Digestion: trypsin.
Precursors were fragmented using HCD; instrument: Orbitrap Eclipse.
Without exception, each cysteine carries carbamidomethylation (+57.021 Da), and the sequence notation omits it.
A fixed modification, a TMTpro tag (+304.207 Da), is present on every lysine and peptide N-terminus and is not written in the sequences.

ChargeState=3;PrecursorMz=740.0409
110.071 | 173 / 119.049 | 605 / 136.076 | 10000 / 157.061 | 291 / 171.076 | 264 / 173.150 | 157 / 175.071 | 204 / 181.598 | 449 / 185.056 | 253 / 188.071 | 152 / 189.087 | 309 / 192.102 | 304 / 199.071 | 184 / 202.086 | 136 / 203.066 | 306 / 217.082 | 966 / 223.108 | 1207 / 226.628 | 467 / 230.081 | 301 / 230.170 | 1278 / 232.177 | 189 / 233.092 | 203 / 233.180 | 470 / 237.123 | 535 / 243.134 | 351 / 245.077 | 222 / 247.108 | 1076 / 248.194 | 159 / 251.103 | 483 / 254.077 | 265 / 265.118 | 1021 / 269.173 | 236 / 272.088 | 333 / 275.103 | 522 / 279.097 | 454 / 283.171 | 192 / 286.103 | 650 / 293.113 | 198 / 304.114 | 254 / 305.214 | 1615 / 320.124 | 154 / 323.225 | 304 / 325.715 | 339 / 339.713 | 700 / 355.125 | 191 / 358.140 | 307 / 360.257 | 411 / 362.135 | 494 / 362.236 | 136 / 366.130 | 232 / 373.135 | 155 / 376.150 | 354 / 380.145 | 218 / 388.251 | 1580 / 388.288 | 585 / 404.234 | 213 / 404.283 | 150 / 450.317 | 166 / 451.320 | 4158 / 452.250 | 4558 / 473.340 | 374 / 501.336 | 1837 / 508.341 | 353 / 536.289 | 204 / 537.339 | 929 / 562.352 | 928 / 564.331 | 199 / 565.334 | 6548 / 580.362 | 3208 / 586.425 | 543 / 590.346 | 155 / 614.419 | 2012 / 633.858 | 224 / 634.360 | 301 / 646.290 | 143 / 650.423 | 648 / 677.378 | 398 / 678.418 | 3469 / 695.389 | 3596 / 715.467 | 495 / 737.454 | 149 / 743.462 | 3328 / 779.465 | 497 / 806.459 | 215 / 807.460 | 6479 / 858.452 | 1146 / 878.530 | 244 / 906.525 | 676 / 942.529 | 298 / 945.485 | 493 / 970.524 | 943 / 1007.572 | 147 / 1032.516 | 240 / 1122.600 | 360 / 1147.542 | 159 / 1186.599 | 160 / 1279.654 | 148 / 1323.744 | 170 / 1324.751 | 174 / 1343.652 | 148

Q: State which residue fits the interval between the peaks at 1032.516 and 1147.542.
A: The residue mass of aspartate (D) is 115.027, which matches the gap of 115.026.

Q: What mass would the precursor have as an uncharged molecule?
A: 2217.101 Da; that is (m/z − 1.00728) times 3.

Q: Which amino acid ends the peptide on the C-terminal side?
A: Lysine, K.

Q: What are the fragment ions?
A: imm Y = 136.076 | internal-SS-H2O = 157.061 | internal-SS = 175.071 | internal-DS-H2O = 185.056 | internal-TD-CO = 189.087 | internal-TD-H2O = 199.071 | internal-DS = 203.066 | internal-TD = 217.082 | internal-SY-CO = 223.108 | internal-SY-H2O = 233.092 | internal-YT-CO = 237.123 | internal-LE = 243.134 | internal-DE = 245.077 | internal-YT-H2O = 247.108 | internal-SY = 251.103 | internal-YT = 265.118 | internal-EY-H2O = 275.103 | internal-YD = 279.097 | internal-TDS-H2O = 286.103 | internal-EY = 293.113 | internal-TDS = 304.114 | tag ion = 305.214 | internal-YTD-H2O = 362.135 | internal-SYD = 366.130 | internal-YTD = 380.145 | y1 = 451.320 | b1 = 452.250 | b2-CH4SO = 501.336 | a2 = 537.339 | y2-H2O = 562.352 | b2 = 565.334 | y2 = 580.362 | b3-CH4SO = 614.419 | a3 = 650.423 | y3-H2O = 677.378 | b3 = 678.418 | y3 = 695.389 | b4-CH4SO = 743.462 | a4 = 779.465 | b4 = 807.460 | y4 = 858.452 | b5-CH4SO = 906.525 | a5 = 942.529 | y5 = 945.485 | b5 = 970.524 | b6-CH4SO = 1007.572 | y6 = 1032.516 | b7-CH4SO = 1122.600 | y7 = 1147.542 | b7 = 1186.599

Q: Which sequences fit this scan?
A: M[Oxidation]LLEYTDSSYDEK
Assignment confidence: near certain
Other possibilities: none found

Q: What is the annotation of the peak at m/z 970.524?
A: Peak at m/z 970.524, assigned b5: the first 5 residues (MLLEY), charge 1+.